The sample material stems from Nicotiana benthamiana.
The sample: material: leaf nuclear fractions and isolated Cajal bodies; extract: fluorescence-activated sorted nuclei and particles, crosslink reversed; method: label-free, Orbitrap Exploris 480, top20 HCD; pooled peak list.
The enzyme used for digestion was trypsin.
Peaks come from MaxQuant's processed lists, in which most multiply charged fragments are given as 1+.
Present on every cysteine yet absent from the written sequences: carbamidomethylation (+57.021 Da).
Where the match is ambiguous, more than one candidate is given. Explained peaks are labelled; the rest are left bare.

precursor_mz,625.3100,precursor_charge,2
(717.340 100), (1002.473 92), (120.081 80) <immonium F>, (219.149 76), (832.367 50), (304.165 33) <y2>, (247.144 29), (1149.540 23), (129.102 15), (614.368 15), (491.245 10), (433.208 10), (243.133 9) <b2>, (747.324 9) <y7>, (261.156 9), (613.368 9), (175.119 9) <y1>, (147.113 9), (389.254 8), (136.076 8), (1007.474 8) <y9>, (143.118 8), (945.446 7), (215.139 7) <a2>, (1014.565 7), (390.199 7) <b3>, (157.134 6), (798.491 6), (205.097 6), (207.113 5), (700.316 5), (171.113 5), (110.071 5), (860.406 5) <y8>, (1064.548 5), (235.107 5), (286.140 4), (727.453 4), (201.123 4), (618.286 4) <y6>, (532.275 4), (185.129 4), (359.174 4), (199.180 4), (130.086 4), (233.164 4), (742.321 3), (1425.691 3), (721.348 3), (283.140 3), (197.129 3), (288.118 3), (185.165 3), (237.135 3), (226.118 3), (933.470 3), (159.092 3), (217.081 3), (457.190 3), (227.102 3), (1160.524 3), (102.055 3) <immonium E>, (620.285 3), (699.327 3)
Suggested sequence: LEFIEEGGAER
Probability: 90%
Molecular formula: C54H84N14O20
Monoisotopic mass: 1248.5986 Da
Precursor error: +5.5 ppm
Matched intensity: 22%
Bond coverage: 6 of 10
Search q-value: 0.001
Observed mass: 1248.605 Da